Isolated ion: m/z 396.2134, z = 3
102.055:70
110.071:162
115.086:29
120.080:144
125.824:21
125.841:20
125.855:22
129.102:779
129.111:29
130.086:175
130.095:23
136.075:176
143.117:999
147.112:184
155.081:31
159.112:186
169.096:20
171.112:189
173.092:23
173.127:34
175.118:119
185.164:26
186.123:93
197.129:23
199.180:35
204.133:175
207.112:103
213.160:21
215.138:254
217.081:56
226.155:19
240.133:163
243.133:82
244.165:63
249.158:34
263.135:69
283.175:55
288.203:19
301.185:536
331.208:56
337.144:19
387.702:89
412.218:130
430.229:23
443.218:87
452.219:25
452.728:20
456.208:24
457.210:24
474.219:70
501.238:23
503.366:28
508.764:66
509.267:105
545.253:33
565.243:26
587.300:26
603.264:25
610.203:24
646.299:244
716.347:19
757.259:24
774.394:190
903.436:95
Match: AVLEKTDEPGK, confident, 99%
Monoisotopic mass: 1185.6241 Da | Error: -4.8 ppm | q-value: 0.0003 | Organism: Homo sapiens | Residues the ladder does not order: A1-V2
Marked peaks:
mz,ion
147.11,y1+
204.13,y2+
301.19,y3+
430.23,y4+
545.25,y5+
646.30,y6+
774.39,y7+
387.70,y7++
903.44,y8+
452.22,y8++
508.76,y9++
171.11,b2+
129.10,y1-H2O+
130.09,y1-NH3+
186.12,y2-H2O+
283.18,y3-H2O+
412.22,y4-H2O+
443.22,y8-H2O++
143.12,a2+
155.08,internal PG
185.16,internal VL-CO
213.16,internal VL
215.14,internal LE-CO
217.08,internal TD
243.13,internal LE
474.22,internal EKTD
102.06,imm. E

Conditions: Species in the dataset: Mycobacterium tuberculosis and Homo sapiens. Sample conditions: extract: FASP tryptic digest. Digestion of the proteins employed trypsin. Spectra from Q Exactive, fragmentation method HCD.